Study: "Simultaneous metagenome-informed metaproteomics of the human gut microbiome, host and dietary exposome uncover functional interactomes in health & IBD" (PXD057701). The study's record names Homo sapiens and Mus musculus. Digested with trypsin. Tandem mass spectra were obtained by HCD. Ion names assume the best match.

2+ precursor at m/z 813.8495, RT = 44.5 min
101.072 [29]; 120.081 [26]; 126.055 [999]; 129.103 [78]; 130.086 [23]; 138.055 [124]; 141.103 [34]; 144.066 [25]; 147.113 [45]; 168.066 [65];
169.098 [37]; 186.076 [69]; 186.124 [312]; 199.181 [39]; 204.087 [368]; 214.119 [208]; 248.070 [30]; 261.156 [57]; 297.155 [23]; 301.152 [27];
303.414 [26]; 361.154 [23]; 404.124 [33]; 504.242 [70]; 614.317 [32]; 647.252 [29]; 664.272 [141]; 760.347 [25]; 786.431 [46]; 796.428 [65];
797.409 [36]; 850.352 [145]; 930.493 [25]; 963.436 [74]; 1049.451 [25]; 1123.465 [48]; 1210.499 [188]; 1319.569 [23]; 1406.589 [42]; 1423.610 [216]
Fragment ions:
m/z 147.11: y1+
m/z 261.16: y2+
m/z 504.24: y4+
m/z 850.35: y6+
m/z 1210.50: y9+
m/z 1123.47: b7+
m/z 129.10: y1-H2O+
m/z 130.09: y1-NH3+
m/z 647.25: y5-NH3+
m/z 361.15: int SC[Carbamidomethyl]L
m/z 404.12: int C[Carbamidomethyl]NE
Interpretation: N[HexNAc]VSC[Carbamidomethyl]LWC[Carbamidomethyl]NENK, probability 65%; or NVS[HexNAc]C[Carbamidomethyl]LWC[Carbamidomethyl]NENK, probability 20%